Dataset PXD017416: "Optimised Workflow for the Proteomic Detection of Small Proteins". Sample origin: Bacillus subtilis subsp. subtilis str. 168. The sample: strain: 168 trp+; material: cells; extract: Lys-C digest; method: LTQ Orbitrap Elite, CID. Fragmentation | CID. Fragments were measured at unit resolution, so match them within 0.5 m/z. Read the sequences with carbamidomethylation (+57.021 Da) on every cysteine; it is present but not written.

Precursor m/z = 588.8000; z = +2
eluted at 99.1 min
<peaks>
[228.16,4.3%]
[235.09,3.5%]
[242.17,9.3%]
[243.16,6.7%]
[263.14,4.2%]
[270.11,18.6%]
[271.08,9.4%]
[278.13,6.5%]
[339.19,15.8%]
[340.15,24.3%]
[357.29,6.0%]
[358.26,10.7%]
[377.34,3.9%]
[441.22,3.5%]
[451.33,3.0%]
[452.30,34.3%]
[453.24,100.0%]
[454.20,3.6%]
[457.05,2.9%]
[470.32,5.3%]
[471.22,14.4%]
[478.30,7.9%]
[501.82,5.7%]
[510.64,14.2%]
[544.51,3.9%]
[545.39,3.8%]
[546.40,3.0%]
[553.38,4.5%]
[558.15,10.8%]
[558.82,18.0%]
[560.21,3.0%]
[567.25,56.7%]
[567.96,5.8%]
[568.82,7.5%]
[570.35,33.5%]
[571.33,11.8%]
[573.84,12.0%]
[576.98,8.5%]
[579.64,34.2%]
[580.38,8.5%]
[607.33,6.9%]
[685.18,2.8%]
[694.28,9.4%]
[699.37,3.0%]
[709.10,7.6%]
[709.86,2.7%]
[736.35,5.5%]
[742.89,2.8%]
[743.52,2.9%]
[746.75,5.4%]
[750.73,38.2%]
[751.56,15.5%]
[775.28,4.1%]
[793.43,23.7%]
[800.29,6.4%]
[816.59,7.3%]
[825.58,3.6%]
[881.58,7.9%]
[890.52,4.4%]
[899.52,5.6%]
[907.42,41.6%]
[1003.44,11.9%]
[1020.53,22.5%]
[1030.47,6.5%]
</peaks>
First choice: (carb)-LLNGEETVMK - 85%
PTMs: carbamylation on the N-terminus
Elemental formula: C49H85N13O18S
Monoisotopic mass: 1175.5856 Da
Error: -0.2 ppm
Share of listed intensity explained: 36%
Measured neutral mass: 1175.585 Da
Residues whose order the peaks leave open: none
Explained peaks: 242.17 is a2 | 270.11 is b2 | 278.13 is y2 | 377.34 is y3 | 441.22 is b4 | 478.30 is y4 | 510.64 is y9++ | 553.38 is b5-NH3 | 570.35 is b5 | 571.33 is b5 M+1 | 579.64 is prec-H2O++ | 607.33 is y5 | 699.37 is b6 | 736.35 is y6 | 793.43 is y7 | 800.29 is b7 | 899.52 is b8 | 907.42 is y8 | 1003.44 is y9-NH3 | 1020.53 is y9 | 1030.47 is b9